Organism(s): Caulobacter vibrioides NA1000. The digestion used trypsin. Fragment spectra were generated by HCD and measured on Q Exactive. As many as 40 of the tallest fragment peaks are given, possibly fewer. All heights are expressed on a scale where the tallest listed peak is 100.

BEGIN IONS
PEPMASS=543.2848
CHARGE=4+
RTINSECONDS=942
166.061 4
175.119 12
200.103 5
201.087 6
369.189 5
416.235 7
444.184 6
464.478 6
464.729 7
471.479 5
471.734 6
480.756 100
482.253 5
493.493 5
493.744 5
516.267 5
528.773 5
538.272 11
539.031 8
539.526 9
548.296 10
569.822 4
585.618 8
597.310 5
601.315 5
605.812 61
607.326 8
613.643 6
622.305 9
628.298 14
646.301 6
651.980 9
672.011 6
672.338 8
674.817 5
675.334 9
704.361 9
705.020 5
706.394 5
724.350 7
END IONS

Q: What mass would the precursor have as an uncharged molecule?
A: That works out to 2169.110 Da: (m/z − 1.00728) × 4.

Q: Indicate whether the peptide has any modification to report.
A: No modification to report.

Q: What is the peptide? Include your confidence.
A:
1. RPDRVVVGTDDERAQAVMR, 0.99

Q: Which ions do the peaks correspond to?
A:
  480.756 y8++
  605.812 b11++
  175.119 y1
  538.272 y9++
  548.296 b10++
  539.031 precursor-NH3++++
  607.326 b5-NH3
  416.235 y7++
  724.350 y13++
  646.301 y11++
  672.011 y18+++
  706.394 b6-NH3
  200.103 internal AQ
  369.189 b3
  674.817 y12++
  601.315 y16+++

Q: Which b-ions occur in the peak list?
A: b3, b10 and b11.